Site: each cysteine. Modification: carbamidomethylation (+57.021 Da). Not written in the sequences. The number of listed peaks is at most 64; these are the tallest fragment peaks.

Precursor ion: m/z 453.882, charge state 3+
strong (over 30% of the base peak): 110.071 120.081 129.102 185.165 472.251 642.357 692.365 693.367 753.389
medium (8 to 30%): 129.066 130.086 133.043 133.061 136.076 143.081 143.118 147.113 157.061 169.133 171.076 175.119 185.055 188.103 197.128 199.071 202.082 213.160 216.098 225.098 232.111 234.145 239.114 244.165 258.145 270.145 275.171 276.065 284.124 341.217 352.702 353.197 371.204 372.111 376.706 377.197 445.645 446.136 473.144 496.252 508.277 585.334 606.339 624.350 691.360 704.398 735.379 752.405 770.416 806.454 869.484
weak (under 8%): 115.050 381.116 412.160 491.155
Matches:
* NTDCVQGLTHSK	high, 99%
Molecular formula: C54H90N18O21S
Intensity explained: 40%
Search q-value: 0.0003
Protein's organism: Bos taurus
Neutral mass: 1358.624 Da
Residues the ladder does not order: N1-T2, D3-C4
Matched peaks:
ion	m/z
imm(H)	110.071
y1-H2O	129.102
y1-NH3	130.086
imm(C(cam))	133.043
y1	147.113
a2	188.103
b2-NH3	199.071
b2	216.098
y2	234.145
y3-H2O	353.197
y3	371.204
y7-H2O++	376.706
y7-NH3++	377.197
y4	472.251
b4-H2O	473.144
b4	491.155
y5	585.334
y6-H2O	624.350
y6	642.357
y7-H2O	752.405
y7-NH3	753.389
y7	770.416
y8	869.484

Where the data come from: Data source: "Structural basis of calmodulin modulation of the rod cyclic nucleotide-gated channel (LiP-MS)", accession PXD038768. The origin of the sample is Bos taurus. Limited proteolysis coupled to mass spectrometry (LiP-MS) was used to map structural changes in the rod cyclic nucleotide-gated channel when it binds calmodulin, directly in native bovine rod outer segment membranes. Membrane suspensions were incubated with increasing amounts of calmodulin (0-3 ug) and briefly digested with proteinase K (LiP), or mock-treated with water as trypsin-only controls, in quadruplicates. Recorded for this sample: material: rod outer segment membranes. The protease used was trypsin. Which instrument and fragmentation? Orbitrap Exploris 480 and HCD.